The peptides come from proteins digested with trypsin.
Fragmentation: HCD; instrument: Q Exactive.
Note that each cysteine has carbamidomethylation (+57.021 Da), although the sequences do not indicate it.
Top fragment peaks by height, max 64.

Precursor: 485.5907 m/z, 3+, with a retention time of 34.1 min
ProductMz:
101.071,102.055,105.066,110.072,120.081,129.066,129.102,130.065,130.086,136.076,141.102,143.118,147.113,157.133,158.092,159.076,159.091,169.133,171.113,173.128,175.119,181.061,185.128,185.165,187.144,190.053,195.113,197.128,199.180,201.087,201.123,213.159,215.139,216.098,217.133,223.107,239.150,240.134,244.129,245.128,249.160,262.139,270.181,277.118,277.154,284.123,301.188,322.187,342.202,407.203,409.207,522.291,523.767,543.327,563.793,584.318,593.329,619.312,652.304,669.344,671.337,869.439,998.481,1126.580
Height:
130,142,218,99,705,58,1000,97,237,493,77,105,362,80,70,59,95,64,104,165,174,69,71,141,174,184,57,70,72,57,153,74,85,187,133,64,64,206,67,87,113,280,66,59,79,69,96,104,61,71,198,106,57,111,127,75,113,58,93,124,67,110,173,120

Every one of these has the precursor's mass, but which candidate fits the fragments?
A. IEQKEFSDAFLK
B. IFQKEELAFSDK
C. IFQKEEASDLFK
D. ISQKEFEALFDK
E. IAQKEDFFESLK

D fits best. The counts of b and y ions that match are 3 for A, 3 for B, 3 for C, 11 for D and 3 for E.

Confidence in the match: 0.99
Fragment annotation: y1-H2O (129.102), F immonium (120.081), y1 (147.113), y2 (262.139), y1-NH3 (130.086), y3 (409.207), y8 (998.481), a2 (173.128), b2 (201.123), E immonium (102.055), Q immonium (101.071), y9 2+ (563.793), y9 (1126.580), y5 (593.329), y7 (869.439), y4 (522.291), a3 (301.188), y11 2+ (671.337), y2-H2O (244.129), y10-NH3 2+ (619.312)